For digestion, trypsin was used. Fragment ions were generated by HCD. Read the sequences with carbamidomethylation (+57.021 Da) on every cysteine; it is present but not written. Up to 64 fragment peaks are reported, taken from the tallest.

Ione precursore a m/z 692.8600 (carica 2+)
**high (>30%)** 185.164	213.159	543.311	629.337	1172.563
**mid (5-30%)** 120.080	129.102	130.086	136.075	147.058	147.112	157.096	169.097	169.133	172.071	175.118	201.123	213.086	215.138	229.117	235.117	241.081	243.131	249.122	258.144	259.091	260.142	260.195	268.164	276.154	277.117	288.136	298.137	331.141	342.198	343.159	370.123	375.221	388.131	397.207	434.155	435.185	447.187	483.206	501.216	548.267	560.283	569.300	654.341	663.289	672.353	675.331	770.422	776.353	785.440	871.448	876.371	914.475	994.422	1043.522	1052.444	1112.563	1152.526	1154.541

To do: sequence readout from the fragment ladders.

Since the precursor at m/z 692.8600 has charge 2+, its neutral mass is 1383.705 Da.

Beginning at water plus a proton (19.018), read the y ions from the C-terminus:
y1 147.112: +128.094 = K
y2 276.154: +129.042 = E
y3 375.221: +99.067 = V
y5 543.311: +168.090 = a mass that would fit A + P
y6 672.353: +129.042 = E
y7 785.440: +113.087 = L/I
y8 914.475: +129.035 = a mass that would fit E
y9 1043.522: +129.047 = E
y10 1172.563: +129.041 = E
The gap from the last y ion to the whole peptide (MH+) is 212.15, which corresponds to a mass that would fit L/I + V

Series: b; read from: N-terminus; start: a proton (1.007):
b2 213.159: +212.152 = a mass that would fit L/I + V
b3 342.198: +129.039 = E

Together the steps give <212.152>EE<129.035>LE<168.090>VEK, with each open stretch written as its mass. I and L are not distinguished.

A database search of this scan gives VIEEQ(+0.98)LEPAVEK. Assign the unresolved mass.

- VI: calculated 212.152, observed 212.152
- Q(+0.98): calculated 129.043, observed 129.035
- PA: calculated 168.090, observed 168.090
The whole peptide comes to 1383.713 Da, against 1383.705 measured.

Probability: 99%
Annotated peaks:
y_5+	543.311
a_2+	185.164
y_10+	1172.563
b_2+	213.159
y_7+	785.440
y_1-H2O+	129.102
y_6+	672.353
y_9+	1043.522
y_1+	147.112
y_8+	914.475
internal EPAV	397.207
internal EEQ(+0.98)-H2O	370.123
y_3+	375.221
y_6-H2O+	654.341
y_2+	276.154
internal EEQ(+0.98)	388.131
y_1-NH3+	130.086
y_10-H2O+	1154.541
b_3+	342.198
internal IEEQ(+0.98)	501.216
y_2-H2O+	258.144
internal EPA	298.137
internal PAV	268.164